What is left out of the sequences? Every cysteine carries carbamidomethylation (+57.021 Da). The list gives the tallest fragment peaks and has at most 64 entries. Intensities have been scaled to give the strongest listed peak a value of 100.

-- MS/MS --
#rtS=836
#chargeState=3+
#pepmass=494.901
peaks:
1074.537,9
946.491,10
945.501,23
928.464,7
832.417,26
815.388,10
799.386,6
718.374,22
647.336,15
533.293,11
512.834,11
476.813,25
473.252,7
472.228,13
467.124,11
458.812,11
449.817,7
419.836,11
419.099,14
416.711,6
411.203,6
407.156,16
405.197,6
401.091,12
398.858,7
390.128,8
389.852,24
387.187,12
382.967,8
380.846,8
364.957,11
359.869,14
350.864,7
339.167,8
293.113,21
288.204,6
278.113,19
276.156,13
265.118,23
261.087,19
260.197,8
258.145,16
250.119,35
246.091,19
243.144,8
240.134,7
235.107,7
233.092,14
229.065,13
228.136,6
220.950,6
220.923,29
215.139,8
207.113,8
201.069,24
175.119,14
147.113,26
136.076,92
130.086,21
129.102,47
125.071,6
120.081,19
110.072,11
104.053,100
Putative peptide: MNYELNANKEEK
Estimated confidence: 99%
Alternative assignments: none
PTMs: none; Theoretical neutral mass: 1481.6820 Da; Protein: Uncharacterized membrane protein YGR026W (YGR026W, P53217); Protein positions: 161-172; Protein's organism: Saccharomyces cerevisiae; Neutral mass: 1481.681 Da
Assigned peaks: M immonium at 104.05; y1-H2O at 129.10; y1-NH3 at 130.09; Y immonium at 136.08; y1 at 147.11; internal LN at 228.14; b2-NH3 at 229.07; internal NK at 243.14; b2 at 246.09; internal NY-CO at 250.12; y2-H2O at 258.15; internal YE-CO at 265.12; y2 at 276.16; internal NY at 278.11; internal YE at 293.11; y3-H2O at 387.19; y3 at 405.20; internal NYE at 407.16; y7²⁺ at 416.71; y8²⁺ at 473.25; y4 at 533.29; y5 at 647.34; y6 at 718.37; y7-NH3 at 815.39; y7 at 832.42; y8 at 945.50; y9 at 1074.54

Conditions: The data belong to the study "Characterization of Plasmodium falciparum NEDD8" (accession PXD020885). The sample was taken from Saccharomyces cerevisiae. Recorded for this sample: strain: BY4741; material: anti-HA immunoprecipitate of cell lysate; genotype: wild type; treatment: anti-HA immunoprecipitation; medium: YPD; extract: in-gel tryptic digest. Digestion protease: trypsin. Acquisition details: instrument Q Exactive HF, fragmentation HCD.